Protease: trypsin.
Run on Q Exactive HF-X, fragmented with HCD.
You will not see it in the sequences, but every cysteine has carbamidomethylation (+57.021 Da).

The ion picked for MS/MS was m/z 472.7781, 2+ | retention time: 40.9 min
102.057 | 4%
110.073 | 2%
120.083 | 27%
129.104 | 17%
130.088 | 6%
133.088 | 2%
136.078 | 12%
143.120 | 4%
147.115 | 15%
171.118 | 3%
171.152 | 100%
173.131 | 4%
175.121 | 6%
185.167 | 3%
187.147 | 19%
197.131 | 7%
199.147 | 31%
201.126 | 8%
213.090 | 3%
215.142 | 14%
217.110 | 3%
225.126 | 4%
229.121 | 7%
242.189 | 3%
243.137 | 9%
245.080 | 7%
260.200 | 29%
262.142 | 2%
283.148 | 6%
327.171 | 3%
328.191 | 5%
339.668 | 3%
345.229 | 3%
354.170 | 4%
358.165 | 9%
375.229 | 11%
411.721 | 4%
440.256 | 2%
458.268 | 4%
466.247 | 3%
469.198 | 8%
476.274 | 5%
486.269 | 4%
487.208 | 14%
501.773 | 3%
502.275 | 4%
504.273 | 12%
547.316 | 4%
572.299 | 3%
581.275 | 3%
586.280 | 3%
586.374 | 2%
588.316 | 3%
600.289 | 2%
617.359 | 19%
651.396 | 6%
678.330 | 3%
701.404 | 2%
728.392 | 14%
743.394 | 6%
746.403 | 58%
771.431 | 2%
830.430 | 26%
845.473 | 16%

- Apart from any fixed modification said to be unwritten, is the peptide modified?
  Modifications to report: none.

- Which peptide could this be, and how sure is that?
  VVEIEDLK, probability 90%

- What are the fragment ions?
  m/z 102.06: imm. E
m/z 129.10: y1-18
m/z 130.09: y1-17
m/z 147.12: y1
m/z 171.15: a2
m/z 199.15: b2
m/z 201.13: int. VE-28
m/z 215.14: int. EI-28
m/z 225.13: int. EI-18
m/z 229.12: int. VE
m/z 242.19: y2-18
m/z 243.14: int. EI
m/z 245.08: int. ED
m/z 260.20: y2
m/z 328.19: b3
m/z 358.17: int. IED
m/z 375.23: y3
m/z 487.21: int. EIED
m/z 504.27: y4
m/z 617.36: y5
m/z 728.39: y6-18
m/z 746.40: y6
m/z 845.47: y7